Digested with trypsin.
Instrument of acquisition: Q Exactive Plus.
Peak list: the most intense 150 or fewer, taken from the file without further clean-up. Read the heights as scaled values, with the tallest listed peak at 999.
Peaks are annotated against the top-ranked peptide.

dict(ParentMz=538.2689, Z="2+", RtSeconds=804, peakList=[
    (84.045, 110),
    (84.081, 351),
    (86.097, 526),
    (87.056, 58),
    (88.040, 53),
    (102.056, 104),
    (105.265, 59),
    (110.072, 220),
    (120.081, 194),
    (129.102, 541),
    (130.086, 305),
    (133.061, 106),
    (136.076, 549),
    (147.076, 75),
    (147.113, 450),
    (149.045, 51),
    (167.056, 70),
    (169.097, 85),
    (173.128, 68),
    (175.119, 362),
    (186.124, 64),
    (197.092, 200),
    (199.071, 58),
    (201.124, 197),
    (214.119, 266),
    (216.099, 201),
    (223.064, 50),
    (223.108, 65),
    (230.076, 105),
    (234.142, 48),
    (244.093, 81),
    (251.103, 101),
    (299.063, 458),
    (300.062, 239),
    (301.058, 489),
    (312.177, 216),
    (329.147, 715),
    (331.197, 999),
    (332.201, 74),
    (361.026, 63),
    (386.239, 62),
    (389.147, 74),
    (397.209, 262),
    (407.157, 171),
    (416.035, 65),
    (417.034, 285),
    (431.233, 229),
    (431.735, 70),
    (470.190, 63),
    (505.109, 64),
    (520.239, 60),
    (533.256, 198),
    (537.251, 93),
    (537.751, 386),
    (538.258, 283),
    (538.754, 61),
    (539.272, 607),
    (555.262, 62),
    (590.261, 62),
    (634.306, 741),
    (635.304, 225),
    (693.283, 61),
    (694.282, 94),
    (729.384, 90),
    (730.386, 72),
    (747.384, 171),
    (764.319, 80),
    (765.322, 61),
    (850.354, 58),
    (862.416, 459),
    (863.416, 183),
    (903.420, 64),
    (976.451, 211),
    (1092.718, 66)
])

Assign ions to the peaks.
m/z 147.113: y1 +K
m/z 234.142: y2 +S
m/z 331.197: y3 +P
m/z 533.256: y5 +SD
m/z 634.306: y6 +T
m/z 747.384: y7 +I
m/z 862.416: y8 +D
m/z 976.451: y9 +N
m/z 214.119: b2 +VN
m/z 329.147: b3 +D
m/z 129.102: y1-H2O
m/z 130.086: y1-NH3
m/z 729.384: y7-H2O
m/z 197.092: b2-NH3
m/z 186.124: a2
m/z 230.076: int ND
m/z 84.081: K-NH3 immonium
m/z 86.097: L/I immonium
m/z 87.056: N immonium
m/z 88.040: D immonium
m/z 332.201: y3 13C
m/z 635.304: y6 13C
m/z 730.386: y7-H2O 13C
m/z 863.416: y8 13C

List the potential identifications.
VNDITSDPSK
ID confidence: 99%

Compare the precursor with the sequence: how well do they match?
The calculated m/z comes out at 538.2669, for an error of +3.6 ppm.

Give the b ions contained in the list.
b2 and b3.

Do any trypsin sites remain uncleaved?
No.